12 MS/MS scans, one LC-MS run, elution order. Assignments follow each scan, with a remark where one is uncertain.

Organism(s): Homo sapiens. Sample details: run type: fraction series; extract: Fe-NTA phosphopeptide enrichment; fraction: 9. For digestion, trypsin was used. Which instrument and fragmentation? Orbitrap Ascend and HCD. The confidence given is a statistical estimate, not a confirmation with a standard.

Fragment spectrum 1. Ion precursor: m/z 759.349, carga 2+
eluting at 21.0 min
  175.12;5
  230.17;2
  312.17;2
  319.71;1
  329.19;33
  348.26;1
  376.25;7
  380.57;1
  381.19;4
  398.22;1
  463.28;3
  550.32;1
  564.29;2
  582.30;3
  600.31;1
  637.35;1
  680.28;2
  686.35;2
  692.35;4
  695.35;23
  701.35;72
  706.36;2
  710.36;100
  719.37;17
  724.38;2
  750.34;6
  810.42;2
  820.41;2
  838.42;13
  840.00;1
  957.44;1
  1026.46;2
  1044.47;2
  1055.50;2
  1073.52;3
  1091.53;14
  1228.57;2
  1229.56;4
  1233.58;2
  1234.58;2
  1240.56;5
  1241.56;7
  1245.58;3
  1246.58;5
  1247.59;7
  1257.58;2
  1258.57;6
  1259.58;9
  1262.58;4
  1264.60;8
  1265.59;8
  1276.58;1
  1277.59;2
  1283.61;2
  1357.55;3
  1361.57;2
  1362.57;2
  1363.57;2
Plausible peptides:
1. (tmtpro)-ASSSSNPSS(ph)PGR (confidence 0.95)
Matched intensity: 48%
Fragment annotation: 175.12: y1 | 312.17: y3-NH3 | 329.19: y3 | 348.26: a1 | 376.25: b1 | 398.22: y4-H3PO4 | 463.28: b2 | 550.32: b3 | 582.30: y6-H3PO4 | 637.35: b4 | 680.28: y6 | 706.36: b5-H2O | 710.36: parent-H3PO4^2+ | 724.38: b5 | 750.34: parent-H2O^2+ | 810.42: a6 | 820.41: b6-H2O | 838.42: b6 | 957.44: y10-H3PO4 | 1044.47: y11-H3PO4 | 1091.53: b9-H3PO4

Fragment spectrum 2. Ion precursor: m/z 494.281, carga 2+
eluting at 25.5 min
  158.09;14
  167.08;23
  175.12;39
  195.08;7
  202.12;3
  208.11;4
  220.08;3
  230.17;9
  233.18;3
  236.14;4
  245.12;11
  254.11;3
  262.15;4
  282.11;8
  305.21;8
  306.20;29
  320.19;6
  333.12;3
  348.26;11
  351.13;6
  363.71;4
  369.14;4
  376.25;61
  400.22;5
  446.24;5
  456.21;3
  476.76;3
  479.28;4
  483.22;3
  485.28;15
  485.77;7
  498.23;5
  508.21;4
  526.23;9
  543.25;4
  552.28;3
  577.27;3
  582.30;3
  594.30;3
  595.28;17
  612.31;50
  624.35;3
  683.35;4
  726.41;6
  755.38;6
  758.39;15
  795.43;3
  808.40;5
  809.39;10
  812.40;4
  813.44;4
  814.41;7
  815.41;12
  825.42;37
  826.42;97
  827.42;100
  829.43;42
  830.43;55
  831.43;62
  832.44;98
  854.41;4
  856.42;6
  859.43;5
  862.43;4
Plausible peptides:
1. (tmtpro)-APS(-h2o)PSSR (confidence 0.90)
Matched intensity: 27%
Fragment annotation: 158.09: y1-NH3 | 175.12: y1 | 245.12: y2-NH3 | 254.11: S(-h2o)PS internal | 262.15: y2 | 305.21: whole tag | 348.26: a1 | 376.25: b1 | 446.24: y4 | 485.28: parent-H2O^2+ | 485.77: parent-NH3^2+ | 498.23: y5-NH3 | 594.30: y6-H2O | 595.28: y6-NH3 | 612.31: y6 | 726.41: b5 | 795.43: b6-H2O | 813.44: b6

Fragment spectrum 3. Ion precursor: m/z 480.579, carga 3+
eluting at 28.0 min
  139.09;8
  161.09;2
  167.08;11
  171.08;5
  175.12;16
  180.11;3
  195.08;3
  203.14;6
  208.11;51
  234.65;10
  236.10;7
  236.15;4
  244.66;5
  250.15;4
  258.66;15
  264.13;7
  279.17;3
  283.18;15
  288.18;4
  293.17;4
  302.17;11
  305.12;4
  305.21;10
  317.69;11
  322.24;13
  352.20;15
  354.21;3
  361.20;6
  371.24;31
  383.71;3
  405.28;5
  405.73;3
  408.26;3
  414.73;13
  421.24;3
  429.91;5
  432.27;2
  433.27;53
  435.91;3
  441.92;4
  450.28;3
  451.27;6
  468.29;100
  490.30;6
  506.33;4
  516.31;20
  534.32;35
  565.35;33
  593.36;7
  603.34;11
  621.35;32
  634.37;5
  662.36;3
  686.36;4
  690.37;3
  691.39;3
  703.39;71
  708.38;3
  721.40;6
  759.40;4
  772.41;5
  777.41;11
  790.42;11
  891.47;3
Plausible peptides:
1. (tmtpro)-QTSSS(ph)PPPVR (confidence 0.99)
Matched intensity: 57%
Fragment annotation: 175.12: y1 | 234.65: y4^2+ | 283.18: y5^2+ | 305.21: whole tag | 317.69: y6-H3PO4^2+ | 354.21: y3-NH3 | 361.20: y7-H3PO4^2+ | 371.24: y3 | 405.28: a1 | 433.27: b1 | 450.28: y4-H2O | 451.27: y4-NH3 | 468.29: y4 | 506.33: a2 | 516.31: b2-H2O | 534.32: b2 | 565.35: y5 | 593.36: a3 | 603.34: b3-H2O | 621.35: b3 | 634.37: y6-H3PO4 | 690.37: b4-H2O | 708.38: b4 | 721.40: y7-H3PO4 | 777.41: b5-H3PO4

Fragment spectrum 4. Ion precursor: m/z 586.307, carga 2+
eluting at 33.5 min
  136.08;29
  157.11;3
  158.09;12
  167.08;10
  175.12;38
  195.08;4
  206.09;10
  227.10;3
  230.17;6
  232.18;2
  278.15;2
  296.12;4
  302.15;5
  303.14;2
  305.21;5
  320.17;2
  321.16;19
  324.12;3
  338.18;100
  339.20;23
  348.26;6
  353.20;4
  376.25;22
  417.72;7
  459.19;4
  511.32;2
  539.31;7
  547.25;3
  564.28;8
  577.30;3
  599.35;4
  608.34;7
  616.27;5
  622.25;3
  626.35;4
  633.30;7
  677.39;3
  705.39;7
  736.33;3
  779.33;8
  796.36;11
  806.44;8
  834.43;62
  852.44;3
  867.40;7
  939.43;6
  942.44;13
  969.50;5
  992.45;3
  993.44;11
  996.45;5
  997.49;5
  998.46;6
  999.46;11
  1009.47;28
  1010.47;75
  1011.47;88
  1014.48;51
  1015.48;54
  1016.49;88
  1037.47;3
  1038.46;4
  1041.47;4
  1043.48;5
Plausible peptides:
1. (tmtpro)-AYS(-h2o)PEYR (confidence 0.90)
Matched intensity: 42%
Fragment annotation: 136.08: immonium Y | 157.11: y1-H2O | 158.09: y1-NH3 | 175.12: y1 | 296.12: S(-h2o)PE internal | 305.21: whole tag | 320.17: y2-H2O | 321.16: y2-NH3 | 338.18: y2 | 348.26: a1 | 376.25: b1 | 459.19: YS(-h2o)PE internal | 511.32: a2 | 539.31: b2 | 547.25: y4-NH3 | 564.28: y4 | 577.30: parent-H2O^2+ | 608.34: b3 | 616.27: y5-NH3 | 633.30: y5 | 677.39: a4 | 705.39: b4 | 779.33: y6-NH3 | 796.36: y6 | 806.44: a5 | 834.43: b5 | 969.50: a6 | 997.49: b6

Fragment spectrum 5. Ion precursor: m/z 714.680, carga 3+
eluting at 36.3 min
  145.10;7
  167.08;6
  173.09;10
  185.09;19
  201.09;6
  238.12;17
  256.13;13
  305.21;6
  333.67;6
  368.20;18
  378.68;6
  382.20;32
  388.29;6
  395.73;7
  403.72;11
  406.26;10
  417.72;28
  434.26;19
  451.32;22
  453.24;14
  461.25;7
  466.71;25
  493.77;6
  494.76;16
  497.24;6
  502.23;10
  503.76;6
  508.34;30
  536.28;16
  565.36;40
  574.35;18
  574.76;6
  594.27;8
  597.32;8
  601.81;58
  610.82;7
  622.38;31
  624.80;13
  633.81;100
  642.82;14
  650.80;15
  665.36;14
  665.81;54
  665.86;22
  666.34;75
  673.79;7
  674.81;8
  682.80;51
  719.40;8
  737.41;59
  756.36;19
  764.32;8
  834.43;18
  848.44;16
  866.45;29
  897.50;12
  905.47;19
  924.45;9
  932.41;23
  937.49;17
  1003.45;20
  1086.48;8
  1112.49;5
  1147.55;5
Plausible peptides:
1. (tmtpro)-EYS(ph)PAATTAEN(deam)GGGK(tmtpro) (confidence 0.90)
Matched intensity: 38%
Fragment annotation: 305.21: whole tag | 406.26: a1 | 434.26: b1 | 451.32: y1 | 508.34: y2 | 565.36: y3 | 597.32: b2 | 622.38: y4 | 666.34: b3-H3PO4 | 737.41: y5 | 764.32: b3 | 834.43: b5-H3PO4 | 848.44: y6-H2O | 866.45: y6 | 905.47: b6-H3PO4 | 932.41: b5 | 937.49: y7 | 1003.45: b6 | 1086.48: b7-H2O

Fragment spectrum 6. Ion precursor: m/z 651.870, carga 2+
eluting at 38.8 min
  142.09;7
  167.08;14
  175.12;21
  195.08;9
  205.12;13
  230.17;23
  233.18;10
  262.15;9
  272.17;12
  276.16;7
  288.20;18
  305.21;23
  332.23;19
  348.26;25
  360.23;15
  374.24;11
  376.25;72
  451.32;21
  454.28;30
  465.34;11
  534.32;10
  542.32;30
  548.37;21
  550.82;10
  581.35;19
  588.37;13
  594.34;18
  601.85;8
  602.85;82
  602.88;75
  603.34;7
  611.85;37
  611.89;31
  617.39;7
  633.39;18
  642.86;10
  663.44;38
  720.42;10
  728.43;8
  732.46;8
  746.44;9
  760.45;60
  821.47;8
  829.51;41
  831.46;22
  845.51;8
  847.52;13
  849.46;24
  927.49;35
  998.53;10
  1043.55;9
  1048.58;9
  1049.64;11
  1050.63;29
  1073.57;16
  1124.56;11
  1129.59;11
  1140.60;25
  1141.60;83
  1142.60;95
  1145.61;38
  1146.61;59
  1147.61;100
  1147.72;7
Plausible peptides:
1. (tmtpro)-ASAVSELS(-h2o)PR (confidence 0.90)
Matched intensity: 19%
Fragment annotation: 175.12: y1 | 272.17: y2 | 305.21: whole tag | 348.26: a1 | 376.25: b1 | 454.28: y4 | 534.32: b3 | 633.39: b4 | 642.86: parent-H2O^2+ | 720.42: b5 | 821.47: a6 | 849.46: b6 | 927.49: y9

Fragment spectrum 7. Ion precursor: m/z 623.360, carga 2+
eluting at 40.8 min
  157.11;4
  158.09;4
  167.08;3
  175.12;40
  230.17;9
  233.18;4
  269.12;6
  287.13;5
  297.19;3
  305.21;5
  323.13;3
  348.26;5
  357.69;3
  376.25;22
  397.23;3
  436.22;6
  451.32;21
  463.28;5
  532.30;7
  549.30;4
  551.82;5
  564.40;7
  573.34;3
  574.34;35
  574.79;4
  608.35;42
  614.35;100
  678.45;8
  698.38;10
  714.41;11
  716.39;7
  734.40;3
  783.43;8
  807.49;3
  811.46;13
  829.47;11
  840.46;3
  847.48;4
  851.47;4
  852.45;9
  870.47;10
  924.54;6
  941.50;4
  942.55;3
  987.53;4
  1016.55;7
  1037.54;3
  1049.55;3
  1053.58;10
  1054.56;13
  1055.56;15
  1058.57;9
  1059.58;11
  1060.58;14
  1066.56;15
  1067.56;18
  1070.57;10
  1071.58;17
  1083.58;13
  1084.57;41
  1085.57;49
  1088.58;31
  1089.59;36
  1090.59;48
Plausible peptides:
1. (tmtpro)-ASS(-h2o)PSLIER (confidence 0.85)
Matched intensity: 35%
Fragment annotation: 157.11: y1-H2O | 158.09: y1-NH3 | 175.12: y1 | 287.13: y2-NH3 | 305.21: whole tag | 348.26: a1 | 376.25: b1 | 463.28: b2 | 532.30: b3 | 614.35: parent-H2O^2+ | 698.38: b5-H2O | 714.41: y6 | 716.39: b5 | 783.43: y7 | 811.46: b6-H2O | 829.47: b6 | 852.45: y8-H2O | 870.47: y8 | 924.54: b7-H2O | 942.55: b7 | 1053.58: b8-H2O

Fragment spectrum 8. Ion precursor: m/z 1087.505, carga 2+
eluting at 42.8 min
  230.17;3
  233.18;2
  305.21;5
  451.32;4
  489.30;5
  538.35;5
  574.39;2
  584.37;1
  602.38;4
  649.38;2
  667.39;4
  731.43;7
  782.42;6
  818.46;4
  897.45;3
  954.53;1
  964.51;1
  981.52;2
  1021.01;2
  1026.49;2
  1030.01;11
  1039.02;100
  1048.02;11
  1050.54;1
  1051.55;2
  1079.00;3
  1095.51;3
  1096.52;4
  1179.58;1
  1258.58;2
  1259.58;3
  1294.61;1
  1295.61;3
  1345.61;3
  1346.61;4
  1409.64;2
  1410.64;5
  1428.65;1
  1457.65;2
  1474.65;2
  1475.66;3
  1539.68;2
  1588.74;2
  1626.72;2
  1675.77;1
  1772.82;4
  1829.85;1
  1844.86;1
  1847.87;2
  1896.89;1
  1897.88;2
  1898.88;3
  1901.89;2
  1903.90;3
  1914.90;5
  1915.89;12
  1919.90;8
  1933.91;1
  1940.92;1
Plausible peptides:
1. (tmtpro)-PSIESYS(ph)EDDESK(tmtpro) (confidence 0.99)
Matched intensity: 29%
Fragment annotation: 305.21: whole tag | 451.32: y1 | 489.30: b2 | 538.35: y2 | 574.39: a3 | 584.37: b3-H2O | 602.38: b3 | 649.38: y3-H2O | 667.39: y3 | 731.43: b4 | 782.42: y4 | 818.46: b5 | 897.45: y5 | 981.52: b6 | 1026.49: y6 | 1050.54: b7-H3PO4 | 1079.00: parent-NH3^2+ | 1095.51: y7-H3PO4 | 1096.52: y7-H3PO4 isotope | 1179.58: b8-H3PO4 | 1258.58: y8-H3PO4 | 1294.61: b9-H3PO4 | 1345.61: y9-H3PO4 | 1346.61: y9-H3PO4 isotope | 1409.64: b10-H3PO4 | 1474.65: y10-H3PO4

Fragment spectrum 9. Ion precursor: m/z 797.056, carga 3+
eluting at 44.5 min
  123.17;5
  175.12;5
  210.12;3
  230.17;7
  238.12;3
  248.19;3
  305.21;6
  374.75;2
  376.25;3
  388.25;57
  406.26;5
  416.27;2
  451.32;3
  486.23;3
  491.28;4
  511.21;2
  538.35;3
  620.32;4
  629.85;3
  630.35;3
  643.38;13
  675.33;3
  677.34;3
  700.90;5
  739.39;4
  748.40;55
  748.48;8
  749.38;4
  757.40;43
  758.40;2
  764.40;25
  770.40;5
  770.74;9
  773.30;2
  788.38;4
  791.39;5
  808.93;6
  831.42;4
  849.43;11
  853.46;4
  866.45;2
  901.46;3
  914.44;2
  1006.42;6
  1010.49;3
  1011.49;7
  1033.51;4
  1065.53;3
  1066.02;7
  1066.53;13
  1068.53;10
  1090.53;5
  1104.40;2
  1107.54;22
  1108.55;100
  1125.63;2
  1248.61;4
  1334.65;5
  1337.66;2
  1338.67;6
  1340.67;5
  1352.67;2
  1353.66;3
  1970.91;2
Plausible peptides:
1. (tmtpro)-ADS(ph)DSEDK(tmtpro)GEESK(tmtpro) (confidence 0.95)
Matched intensity: 17%
Fragment annotation: 305.21: whole tag | 376.25: b1 | 451.32: y1 | 491.28: b2 | 538.35: y2 | 643.38: y6^2+ | 675.33: b4-H3PO4 | 700.90: y7^2+ | 764.40: parent-H3PO4^3+ | 773.30: b4 | 791.39: parent-NH3^3+ | 808.93: y9^2+ | 853.46: y5 | 866.45: y10^2+ | 1006.42: b7-H3PO4 | 1104.40: b7

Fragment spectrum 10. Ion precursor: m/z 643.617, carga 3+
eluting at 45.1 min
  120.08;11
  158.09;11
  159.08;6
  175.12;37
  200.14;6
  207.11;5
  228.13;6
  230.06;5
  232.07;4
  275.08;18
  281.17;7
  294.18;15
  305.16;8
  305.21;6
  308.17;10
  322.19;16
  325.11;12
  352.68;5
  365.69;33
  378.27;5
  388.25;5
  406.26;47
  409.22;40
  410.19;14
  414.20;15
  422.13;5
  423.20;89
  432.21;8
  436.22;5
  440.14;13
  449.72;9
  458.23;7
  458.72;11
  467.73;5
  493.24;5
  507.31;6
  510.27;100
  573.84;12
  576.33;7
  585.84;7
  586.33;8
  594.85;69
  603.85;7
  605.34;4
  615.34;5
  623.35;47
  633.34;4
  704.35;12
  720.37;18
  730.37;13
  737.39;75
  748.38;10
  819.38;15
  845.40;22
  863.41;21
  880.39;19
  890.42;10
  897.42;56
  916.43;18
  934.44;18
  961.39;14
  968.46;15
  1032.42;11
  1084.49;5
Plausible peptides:
1. (tmtpro)-TTS(ph)GDDAC(cam)NLTSFR (confidence 0.98)
Matched intensity: 57%
Fragment annotation: 120.08: immonium F | 158.09: y1-NH3 | 175.12: y1 | 200.14: NL-CO internal | 228.13: NL internal | 232.07: AC(cam) internal | 275.08: C(cam)N internal | 305.16: y2-NH3 | 305.21: whole tag | 322.19: y2 | 378.27: a1 | 406.26: b1 | 409.22: y3 | 493.24: y4-NH3 | 507.31: b2 | 510.27: y4 | 576.33: b3-H3PO4 | 605.34: y5-H2O | 623.35: y5 | 720.37: y6-NH3 | 737.39: y6 | 748.38: b5-H3PO4 | 863.41: b6-H3PO4 | 880.39: y7-NH3 | 897.42: y7 | 934.44: b7-H3PO4 | 961.39: b6 | 968.46: y8 | 1032.42: b7

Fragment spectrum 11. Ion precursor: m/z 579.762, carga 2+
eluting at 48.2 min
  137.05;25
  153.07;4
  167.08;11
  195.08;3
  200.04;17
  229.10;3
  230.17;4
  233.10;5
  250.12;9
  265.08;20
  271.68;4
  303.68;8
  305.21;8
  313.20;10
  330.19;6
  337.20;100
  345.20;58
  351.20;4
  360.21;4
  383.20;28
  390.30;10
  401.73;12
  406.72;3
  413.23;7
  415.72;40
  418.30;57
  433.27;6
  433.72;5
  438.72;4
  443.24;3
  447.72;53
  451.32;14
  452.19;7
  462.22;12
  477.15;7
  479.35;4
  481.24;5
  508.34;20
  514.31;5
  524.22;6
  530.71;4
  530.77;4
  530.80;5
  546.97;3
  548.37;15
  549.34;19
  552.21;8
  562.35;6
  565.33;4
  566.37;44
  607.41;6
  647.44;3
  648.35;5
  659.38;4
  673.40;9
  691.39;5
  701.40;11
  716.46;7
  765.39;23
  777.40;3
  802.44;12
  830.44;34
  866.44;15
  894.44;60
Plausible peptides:
1. (tmtpro)-LMS(-h2o)M(ox)EMD (confidence 0.70)
2. (tmtpro)-LM(ox)S(-h2o)MEMD (confidence 0.20)
Too few site-determining ions to place the modification firmly.
Fragment annotation (top candidate): 265.08: y2 | 305.21: whole tag | 390.30: a1 | 418.30: b1 | 477.15: MS(-h2o)M(ox)E internal | 549.34: b2 | 701.40: b4-CH4SO | 765.39: b4 | 830.44: b5-CH4SO | 866.44: a5 | 894.44: b5

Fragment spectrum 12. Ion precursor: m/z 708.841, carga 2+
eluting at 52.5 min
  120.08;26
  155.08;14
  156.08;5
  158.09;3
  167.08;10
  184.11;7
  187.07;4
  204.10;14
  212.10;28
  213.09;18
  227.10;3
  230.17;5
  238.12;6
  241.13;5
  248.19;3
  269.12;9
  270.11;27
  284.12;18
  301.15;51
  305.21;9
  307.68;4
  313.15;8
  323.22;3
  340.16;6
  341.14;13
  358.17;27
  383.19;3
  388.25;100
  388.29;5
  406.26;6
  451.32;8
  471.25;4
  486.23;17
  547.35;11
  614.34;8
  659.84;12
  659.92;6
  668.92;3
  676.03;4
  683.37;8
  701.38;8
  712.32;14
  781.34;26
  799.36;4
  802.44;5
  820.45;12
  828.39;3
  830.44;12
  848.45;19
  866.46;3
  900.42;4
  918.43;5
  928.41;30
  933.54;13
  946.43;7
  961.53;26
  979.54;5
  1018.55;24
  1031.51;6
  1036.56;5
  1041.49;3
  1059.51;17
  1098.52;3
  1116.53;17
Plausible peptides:
1. (tmtpro)-T(ph)PESFLGPNA (confidence 0.99)
Matched intensity: 59%
Fragment annotation: 120.08: immonium F | 155.08: GP internal | 184.11: PN-CO internal | 187.07: y2-NH3 | 204.10: y2 | 212.10: PN internal | 227.10: PE internal | 269.12: GPN internal | 284.12: y3-NH3 | 301.15: y3 | 305.21: whole tag | 340.16: y4-H2O | 341.14: y4-NH3 | 358.17: y4 | 471.25: y5 | 486.23: b1 | 614.34: b3-H3PO4 | 701.38: b4-H3PO4 | 712.32: b3 | 781.34: b4-H2O | 799.36: b4 | 848.45: b5-H3PO4 | 918.43: a5 | 928.41: b5-H2O | 946.43: b5 | 961.53: b6-H3PO4 | 1018.55: b7-H3PO4 | 1031.51: a6 | 1041.49: b6-H2O | 1059.51: b6 | 1098.52: b7-H2O | 1116.53: b7